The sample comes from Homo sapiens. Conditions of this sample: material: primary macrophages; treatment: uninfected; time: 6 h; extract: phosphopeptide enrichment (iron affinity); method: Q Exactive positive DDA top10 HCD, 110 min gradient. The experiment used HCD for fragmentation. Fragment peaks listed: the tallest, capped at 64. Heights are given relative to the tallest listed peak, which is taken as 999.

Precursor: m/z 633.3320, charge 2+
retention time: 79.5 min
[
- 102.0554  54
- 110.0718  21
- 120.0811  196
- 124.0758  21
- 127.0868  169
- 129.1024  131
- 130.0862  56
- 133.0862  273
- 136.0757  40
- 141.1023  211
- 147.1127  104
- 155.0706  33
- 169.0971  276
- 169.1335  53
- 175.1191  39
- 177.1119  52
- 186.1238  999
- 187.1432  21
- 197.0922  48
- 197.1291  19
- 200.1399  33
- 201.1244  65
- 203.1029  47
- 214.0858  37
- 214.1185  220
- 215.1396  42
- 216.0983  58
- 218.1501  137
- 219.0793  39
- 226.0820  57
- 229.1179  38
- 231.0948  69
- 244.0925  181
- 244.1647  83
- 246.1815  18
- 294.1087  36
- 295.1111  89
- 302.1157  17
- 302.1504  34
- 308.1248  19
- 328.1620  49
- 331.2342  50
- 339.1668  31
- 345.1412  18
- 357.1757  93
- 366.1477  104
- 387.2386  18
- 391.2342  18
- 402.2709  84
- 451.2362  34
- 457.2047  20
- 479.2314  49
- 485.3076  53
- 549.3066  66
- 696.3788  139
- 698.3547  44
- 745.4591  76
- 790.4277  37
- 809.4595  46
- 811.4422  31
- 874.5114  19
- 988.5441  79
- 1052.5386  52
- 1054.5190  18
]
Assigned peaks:
ion	m/z
y1	147.1127
y2	218.1501
y3	331.2342
y4	402.2709
y5	549.3066
y6	696.3788
y7	809.4595
y9	1052.5386
b2	214.1185
b3	328.1620
b4	457.2047
y1-H2O	129.1024
y1-NH3	130.0862
y2-H2O	200.1399
y2-NH3	201.1244
y5-CH4SO	485.3076
y7-CH4SO	745.4591
y9-CH4SO	988.5441
b2-NH3	197.0922
a2	186.1238
internal NE-CO	216.0983
internal M(ox)A	219.0793
internal NE-H2O	226.0820
internal NE	244.0925
internal FM(ox)	295.1111
internal NEI-H2O	339.1668
internal NEI	357.1757
internal FM(ox)A	366.1477
internal IFM(ox)A	479.2314
E immonium	102.0554
F immonium	120.0811
Putative peptide: NVNEIFM(ox)AIAK 0.99
Modified residues: oxidation on M7 | Calculated mass: 1264.6486 Da | Explained intensity: 64% | Backbone bonds with an ion: 9 of 10 | Order not shown by the fragments: N1-V2